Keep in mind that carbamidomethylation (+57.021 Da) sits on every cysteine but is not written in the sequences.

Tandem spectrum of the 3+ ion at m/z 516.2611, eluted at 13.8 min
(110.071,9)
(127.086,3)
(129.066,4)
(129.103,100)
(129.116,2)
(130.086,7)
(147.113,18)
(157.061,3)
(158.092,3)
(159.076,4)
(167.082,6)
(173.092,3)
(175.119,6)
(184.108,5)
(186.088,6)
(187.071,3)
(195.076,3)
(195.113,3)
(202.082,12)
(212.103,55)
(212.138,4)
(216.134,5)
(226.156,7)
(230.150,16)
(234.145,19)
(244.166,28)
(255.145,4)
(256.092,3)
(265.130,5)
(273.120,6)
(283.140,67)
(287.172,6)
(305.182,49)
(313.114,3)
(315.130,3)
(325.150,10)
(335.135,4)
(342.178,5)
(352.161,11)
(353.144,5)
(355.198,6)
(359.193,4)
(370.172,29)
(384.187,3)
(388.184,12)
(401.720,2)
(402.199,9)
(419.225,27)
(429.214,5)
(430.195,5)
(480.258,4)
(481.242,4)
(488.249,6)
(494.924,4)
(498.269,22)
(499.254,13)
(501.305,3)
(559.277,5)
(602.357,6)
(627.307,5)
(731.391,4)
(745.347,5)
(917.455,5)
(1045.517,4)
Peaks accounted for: 147.11: y1 +K; 244.17: y2 +P; 501.31: y4 +KE; 602.36: y5 +T; 731.39: y6 +E; 401.72: y7 2+ +A; 917.46: y8 +D; 1045.52: y10 +GA; 230.15: b2 +TK; 745.35: b8; 129.10: y1-H2O; 130.09: y1-NH3; 226.16: y2-H2O; 355.20: y3-H2O; 212.14: b2-H2O
Rank 1: TKSNAGADAETKEPK
How sure: 99%
Calculated mass: 1545.7635 Da; Error: -1.3 ppm; Bond coverage: 9 of 14; Source protein: Acrosomal protein KIAA1210 (KIAA1210, Q9ULL0); Organism: Homo sapiens; Precursor neutral mass: 1545.761 Da

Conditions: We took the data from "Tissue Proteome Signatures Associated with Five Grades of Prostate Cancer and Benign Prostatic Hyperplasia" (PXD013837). The sample was taken from Homo sapiens. Experimental condition: material: prostate tissue; clinical group: benign prostatic hyperplasia. Digest: trypsin. Instrument used: Q Exactive. Fragmentation used: HCD.